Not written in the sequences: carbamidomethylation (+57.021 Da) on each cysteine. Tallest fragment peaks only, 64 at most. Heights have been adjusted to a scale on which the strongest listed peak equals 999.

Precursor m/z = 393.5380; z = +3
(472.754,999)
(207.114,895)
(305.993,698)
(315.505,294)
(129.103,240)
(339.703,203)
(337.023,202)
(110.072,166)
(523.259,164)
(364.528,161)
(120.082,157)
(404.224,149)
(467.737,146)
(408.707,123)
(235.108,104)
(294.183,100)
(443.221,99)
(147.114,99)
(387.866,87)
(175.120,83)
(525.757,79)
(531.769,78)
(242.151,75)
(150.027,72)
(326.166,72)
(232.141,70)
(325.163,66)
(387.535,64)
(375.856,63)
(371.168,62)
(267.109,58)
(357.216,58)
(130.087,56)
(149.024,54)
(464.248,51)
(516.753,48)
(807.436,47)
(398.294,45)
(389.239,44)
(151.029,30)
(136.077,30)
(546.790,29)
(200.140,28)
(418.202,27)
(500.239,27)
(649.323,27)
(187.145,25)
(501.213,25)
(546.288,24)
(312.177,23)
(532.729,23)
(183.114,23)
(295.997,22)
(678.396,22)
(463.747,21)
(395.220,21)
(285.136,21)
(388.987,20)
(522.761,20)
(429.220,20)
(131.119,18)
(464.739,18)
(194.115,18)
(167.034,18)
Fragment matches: 472.754 is y7^2+ | 207.114 is a2 | 315.505 is y7^3+ | 129.103 is y1-H2O | 339.703 is y5^2+ | 110.072 is imm. H | 364.528 is y8^3+ | 120.082 is imm. F | 404.224 is y6^2+ | 235.108 is b2 | 294.183 is y2 | 443.221 is b7^2+ | 147.114 is y1 | 387.866 is precursor-NH3^3+ | 387.535 is precursor-H2O^3+ | 267.109 is internal HE | 130.087 is y1-NH3 | 516.753 is b8^2+ | 807.436 is y6 | 546.790 is y8^2+ M+1 | 501.213 is b4 | 546.288 is y8^2+ | 678.396 is y5 | 463.747 is y7-H2O^2+ | 395.220 is y6-H2O^2+ | 285.136 is internal FH
Best hit: SFHEVREFK (prob. 0.99)
Mods: none | Matched intensity: 61% | Bond coverage: 6 of 8 | Protein's organism: Homo sapiens | Precursor neutral mass: 1177.592 Da | Stretches of unproven order: V5-E7

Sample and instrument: Sample: Homo sapiens. The protease here was trypsin. The fragmentation method was HCD.